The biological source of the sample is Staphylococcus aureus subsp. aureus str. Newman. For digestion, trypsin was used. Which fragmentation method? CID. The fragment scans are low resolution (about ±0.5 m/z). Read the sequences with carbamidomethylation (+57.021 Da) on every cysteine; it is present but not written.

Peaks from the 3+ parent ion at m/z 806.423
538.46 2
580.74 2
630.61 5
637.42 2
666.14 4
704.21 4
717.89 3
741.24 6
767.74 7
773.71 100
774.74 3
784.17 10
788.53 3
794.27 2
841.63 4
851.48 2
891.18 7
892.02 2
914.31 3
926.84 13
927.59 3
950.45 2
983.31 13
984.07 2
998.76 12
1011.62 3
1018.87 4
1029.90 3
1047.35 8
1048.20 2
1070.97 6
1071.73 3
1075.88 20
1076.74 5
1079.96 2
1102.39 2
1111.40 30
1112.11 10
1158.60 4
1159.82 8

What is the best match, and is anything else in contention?
#1 VPAGGALAVDRHDFSGYITETLK (near certain)

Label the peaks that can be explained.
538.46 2 ?
580.74 2 ?
630.61 5 b13++
637.42 2 ?
666.14 4 ?
704.21 4 ?
717.89 3 ?
741.24 6 ?
767.74 7 ?
773.71 100 y22+++
774.74 3 ?
784.17 10 y13++
788.53 3 ?
794.27 2 ?
841.63 4 y14++
851.48 2 b10
891.18 7 y15++
892.02 2 ?
914.31 3 ?
926.84 13 y16++
927.59 3 ?
950.45 2 ?
983.31 13 y17++
984.07 2 ?
998.76 12 ?
1011.62 3 y9
1018.87 4 ?
1029.90 3 ?
1047.35 8 y19++
1048.20 2 ?
1070.97 6 ?
1071.73 3 ?
1075.88 20 y20++
1076.74 5 ?
1079.96 2 ?
1102.39 2 ?
1111.40 30 y21++
1112.11 10 ?
1158.60 4 y10
1159.82 8 y22++

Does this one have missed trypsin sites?
The sequence shows 1: after R11.

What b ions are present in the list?
b10 and b13.

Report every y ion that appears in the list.
y9, y10, y13, y14, y15, y16, y17, y19, y20, y21 and y22.